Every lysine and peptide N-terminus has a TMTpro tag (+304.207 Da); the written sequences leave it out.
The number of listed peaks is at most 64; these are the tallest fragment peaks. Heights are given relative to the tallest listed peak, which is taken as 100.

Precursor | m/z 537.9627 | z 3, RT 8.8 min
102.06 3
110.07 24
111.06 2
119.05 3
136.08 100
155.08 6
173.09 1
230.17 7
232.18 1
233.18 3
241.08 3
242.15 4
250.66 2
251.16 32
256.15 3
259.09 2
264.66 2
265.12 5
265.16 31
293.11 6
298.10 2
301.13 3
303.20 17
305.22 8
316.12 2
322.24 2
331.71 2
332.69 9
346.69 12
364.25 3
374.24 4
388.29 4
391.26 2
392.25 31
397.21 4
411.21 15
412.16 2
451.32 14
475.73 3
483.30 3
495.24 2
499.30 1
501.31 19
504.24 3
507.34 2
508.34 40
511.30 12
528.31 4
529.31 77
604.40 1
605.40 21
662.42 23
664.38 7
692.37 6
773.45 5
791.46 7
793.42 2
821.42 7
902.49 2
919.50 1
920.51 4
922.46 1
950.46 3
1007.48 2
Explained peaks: 451.32 is y1 +K, 508.34 is y2 +G, 605.40 is y3 +P, 303.20 is y3++, 662.42 is y4 +G, 331.71 is y4++, 791.46 is y5 +E, 920.51 is y6 +E, 392.25 is b1 +S, 529.31 is b2 +H, 265.16 is b2++, 692.37 is b3 +Y, 346.69 is b3++, 821.42 is b4 +E, 411.21 is b4++, 950.46 is b5 +E, 475.73 is b5++, 1007.48 is b6 +G, 504.24 is b6++, 773.45 is y5-H2O, 902.49 is y6-H2O, 511.30 is b2-H2O, 256.15 is b2-H2O++, 495.24 is b6-H2O++, 364.25 is a1, 501.31 is a2, 664.38 is a3, 793.42 is a4, 922.46 is a5, 155.08 is int GP, 241.08 is int EE-H2O, 259.09 is int EE, 265.12 is int YE-CO, 293.11 is int YE, 298.10 is int EEG-H2O, 301.13 is int HY, 316.12 is int EEG, 102.06 is immonium E, 110.07 is immonium H, 136.08 is immonium Y, 305.22 is intact tag
Best match: SHYEEGPGK [firm, 99%]
PTMs: only the fixed ones
Molecular formula: C59[13C]14H112N14[15N]4O22
Theoretical neutral mass: 1610.8550 Da
Matched intensity: 85%
Bond coverage: 8 of 8
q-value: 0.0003
Source protein: Cytochrome c oxidase subunit 7C, mitochondrial (Cox7c, P17665)
Neutral mass: 1610.866 Da

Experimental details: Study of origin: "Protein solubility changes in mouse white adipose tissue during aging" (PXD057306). The origin of the sample is Mus musculus. Experimental condition: run type: fraction series; material: white adipose tissue; fraction: basic pH reverse phase fraction 19. Enzyme: trypsin. MS/MS on Q Exactive HF, fragmentation by HCD.